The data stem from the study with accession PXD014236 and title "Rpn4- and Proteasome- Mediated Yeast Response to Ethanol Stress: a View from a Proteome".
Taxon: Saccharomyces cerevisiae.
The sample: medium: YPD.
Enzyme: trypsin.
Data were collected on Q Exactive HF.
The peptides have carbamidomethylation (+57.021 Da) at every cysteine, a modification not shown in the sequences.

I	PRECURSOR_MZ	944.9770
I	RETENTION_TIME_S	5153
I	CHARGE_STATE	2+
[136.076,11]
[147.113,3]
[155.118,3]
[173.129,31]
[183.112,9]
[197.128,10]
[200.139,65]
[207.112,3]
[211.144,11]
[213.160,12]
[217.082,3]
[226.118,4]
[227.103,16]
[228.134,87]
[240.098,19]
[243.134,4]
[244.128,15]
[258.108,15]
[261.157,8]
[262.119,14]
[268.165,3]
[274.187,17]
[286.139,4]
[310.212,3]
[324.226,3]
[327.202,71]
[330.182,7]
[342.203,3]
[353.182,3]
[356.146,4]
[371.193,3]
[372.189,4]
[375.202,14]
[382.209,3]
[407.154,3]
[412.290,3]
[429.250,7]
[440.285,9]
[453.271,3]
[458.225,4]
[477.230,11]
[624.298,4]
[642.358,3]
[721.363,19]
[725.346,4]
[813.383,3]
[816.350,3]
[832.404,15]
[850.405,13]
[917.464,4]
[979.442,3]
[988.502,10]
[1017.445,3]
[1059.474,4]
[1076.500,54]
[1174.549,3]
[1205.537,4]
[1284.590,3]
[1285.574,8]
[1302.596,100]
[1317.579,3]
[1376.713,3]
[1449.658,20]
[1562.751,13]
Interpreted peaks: [(244.13, "y(2)"), (721.36, "y(6)"), (850.41, "y(7)"), (979.44, "y(8)"), (1076.50, "y(9)"), (1205.54, "y(10)"), (1302.60, "y(11)"), (1449.66, "y(12)"), (725.35, "y(12)++"), (1562.75, "y(13)"), (228.13, "b(2)"), (327.20, "b(3)"), (440.29, "b(4)"), (226.12, "y(2)-H2O"), (227.10, "y(2)-NH3"), (832.40, "y(7)-H2O"), (1059.47, "y(9)-NH3"), (1284.59, "y(11)-H2O"), (1285.57, "y(11)-NH3"), (200.14, "a(2)"), (412.29, "a(4)"), (213.16, "int. IV"), (217.08, "int. ES"), (261.16, "int. LF"), (356.15, "int. EPE")]
Interpretation: NIVLFPEPEESFSRPQ - high, 99%
Modified residues: none
Chemical formula: C86H129N21O27
Precursor error: +1.5 ppm
Matched intensity: 68%
Backbone bonds with an ion: 10 of 15
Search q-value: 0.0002
Taxon: Saccharomyces cerevisiae
Observed mass: 1887.939 Da
Termini: one end was not made by the enzyme